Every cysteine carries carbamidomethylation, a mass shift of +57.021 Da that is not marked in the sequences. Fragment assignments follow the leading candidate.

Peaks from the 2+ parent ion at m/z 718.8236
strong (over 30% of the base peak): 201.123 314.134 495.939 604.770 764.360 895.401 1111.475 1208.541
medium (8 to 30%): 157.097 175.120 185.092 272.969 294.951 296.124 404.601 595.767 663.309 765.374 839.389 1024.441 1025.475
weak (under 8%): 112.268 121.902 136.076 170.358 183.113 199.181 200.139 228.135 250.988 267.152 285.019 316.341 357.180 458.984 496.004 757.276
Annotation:
* 157.097 = int. PS-CO
* 175.120 = y1
* 185.092 = int. PS
* 201.123 = a2
* 296.124 = int. PSE-H2O
* 314.134 = int. PSE
* 595.767 = y10-H2O²⁺
* 604.770 = y10²⁺
* 663.309 = y5
* 764.360 = y6
* 895.401 = y7
* 1024.441 = y8
* 1111.475 = y9
* 1208.541 = y10
Suggested sequence: Q[Deamidated]VPSEMTEDIMR
Confidence in the match: 0.95
PTMs: deamidation on Q1 | Chemical formula: C58H97N15O23S2 | Mass error: +0.2 ppm | Intensity explained: 66% | Cleavages seen: 7 of 11 | Neutral mass: 1435.633 Da | Order taken from the database: Q1-V2, E8-M11

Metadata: Species: Homo sapiens. Fragmentation | HCD.